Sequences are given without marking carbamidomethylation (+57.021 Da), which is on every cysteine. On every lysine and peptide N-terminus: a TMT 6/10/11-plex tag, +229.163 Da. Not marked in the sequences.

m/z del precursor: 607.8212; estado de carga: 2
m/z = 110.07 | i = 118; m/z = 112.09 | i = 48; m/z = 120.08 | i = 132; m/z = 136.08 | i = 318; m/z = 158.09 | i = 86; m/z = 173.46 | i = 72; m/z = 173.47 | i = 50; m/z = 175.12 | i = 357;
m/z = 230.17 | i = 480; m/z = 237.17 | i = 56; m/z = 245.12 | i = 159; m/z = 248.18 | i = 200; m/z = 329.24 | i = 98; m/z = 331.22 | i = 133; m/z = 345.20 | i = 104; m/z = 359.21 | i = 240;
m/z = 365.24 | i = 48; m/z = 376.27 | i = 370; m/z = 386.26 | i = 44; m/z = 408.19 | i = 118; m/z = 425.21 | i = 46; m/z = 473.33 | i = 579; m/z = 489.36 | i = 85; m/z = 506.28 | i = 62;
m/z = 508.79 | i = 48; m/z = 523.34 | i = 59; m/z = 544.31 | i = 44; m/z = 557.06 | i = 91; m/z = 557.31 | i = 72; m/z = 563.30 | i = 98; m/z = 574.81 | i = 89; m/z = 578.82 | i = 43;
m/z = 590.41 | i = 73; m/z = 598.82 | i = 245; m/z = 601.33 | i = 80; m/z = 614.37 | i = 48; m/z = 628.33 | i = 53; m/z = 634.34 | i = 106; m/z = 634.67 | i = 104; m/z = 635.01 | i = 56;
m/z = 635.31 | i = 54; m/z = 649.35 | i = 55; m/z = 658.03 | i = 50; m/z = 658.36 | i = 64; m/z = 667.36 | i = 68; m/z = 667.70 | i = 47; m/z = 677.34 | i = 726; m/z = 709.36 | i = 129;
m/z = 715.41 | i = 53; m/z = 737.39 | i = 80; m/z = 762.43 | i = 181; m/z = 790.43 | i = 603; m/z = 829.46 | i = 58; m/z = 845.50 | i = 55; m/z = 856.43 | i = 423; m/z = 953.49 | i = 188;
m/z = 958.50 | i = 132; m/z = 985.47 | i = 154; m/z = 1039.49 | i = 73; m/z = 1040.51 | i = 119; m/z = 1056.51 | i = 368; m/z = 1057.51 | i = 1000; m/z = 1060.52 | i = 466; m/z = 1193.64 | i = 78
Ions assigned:
  175.12 y1 +R
  425.21 y3 +YS
  709.36 y6 +GNI
  856.43 y7 +F
  359.21 b1 +E
  506.28 b2 +F
  563.30 b3 +G
  677.34 b4 +N
  790.43 b5 +I
  953.49 b6 +Y
  158.09 y1-NH3
  245.12 y2-NH3
  408.19 y3-NH3
  635.31 y5-NH3
  331.22 a1
  649.35 a4
  762.43 a5
  598.82 precursor-H2O²⁺
  112.09 R-NH3 immonium
  120.08 F immonium
  136.08 Y immonium
  230.17 cleaved tag
Top candidate: EFGNIYSR
Estimated confidence: very strong, 99%
Mods: only the fixed ones
Elemental formula: C52[13C]4H84N13[15N]O16
Precursor mass error: -1.3 ppm
Matched intensity: 46%
From protein: O-acetylhomoserine aminocarboxypropyltransferase (CTHT_0008580, G0S034)
Species: Chaetomium thermophilum
Order not fixed by the main ion series: none

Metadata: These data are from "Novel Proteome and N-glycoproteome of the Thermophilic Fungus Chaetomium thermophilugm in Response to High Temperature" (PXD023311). The sample is from Thermochaetoides thermophila. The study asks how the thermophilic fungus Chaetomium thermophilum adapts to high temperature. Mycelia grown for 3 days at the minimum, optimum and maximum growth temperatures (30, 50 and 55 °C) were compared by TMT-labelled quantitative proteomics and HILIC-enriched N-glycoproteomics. Conditions of this sample: strain: CGMCC 3.17990; material: mycelium; medium: CCM medium; time: 3 days growth; temperature: 30, 50 and 55 °C mixed in one TMT set; fraction: 6. Cleavage enzyme: trypsin. Data were collected with HCD fragmentation on Q Exactive Plus.